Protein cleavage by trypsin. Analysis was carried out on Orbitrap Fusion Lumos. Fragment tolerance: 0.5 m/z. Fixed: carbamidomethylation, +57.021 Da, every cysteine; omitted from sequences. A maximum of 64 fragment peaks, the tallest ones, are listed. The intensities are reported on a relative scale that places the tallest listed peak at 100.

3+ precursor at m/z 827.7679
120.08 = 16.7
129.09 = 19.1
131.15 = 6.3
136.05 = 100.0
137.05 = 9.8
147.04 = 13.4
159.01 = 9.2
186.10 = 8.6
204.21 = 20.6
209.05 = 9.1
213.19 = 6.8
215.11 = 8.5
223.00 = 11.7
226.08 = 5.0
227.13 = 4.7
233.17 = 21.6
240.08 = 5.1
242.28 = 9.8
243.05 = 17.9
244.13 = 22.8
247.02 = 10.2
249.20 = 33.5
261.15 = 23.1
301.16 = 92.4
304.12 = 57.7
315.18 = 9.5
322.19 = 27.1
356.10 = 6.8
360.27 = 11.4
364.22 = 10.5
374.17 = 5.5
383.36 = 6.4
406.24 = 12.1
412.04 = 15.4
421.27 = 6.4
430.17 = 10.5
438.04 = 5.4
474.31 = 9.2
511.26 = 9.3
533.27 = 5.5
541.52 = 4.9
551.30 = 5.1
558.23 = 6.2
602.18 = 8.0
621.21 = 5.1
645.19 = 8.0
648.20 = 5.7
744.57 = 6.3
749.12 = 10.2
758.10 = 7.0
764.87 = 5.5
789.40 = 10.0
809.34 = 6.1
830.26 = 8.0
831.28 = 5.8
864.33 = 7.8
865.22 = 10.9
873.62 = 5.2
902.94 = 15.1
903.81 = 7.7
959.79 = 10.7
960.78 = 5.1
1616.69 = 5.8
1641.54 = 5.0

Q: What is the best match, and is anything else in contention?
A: ASYLEIYQEEIRDLLSKEPGK, confident

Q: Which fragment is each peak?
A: 129.09 = y1-18; 131.15 = a2; 136.05 = Y immonium; 147.04 = y1; 159.01 = b2; 186.10 = y2-18; 204.21 = y2; 301.16 = y3; 304.12 = b3-18; 322.19 = b3; 430.17 = y4; 558.23 = y5; 645.19 = y6; 902.94 = y15(2+); 959.79 = y16(2+)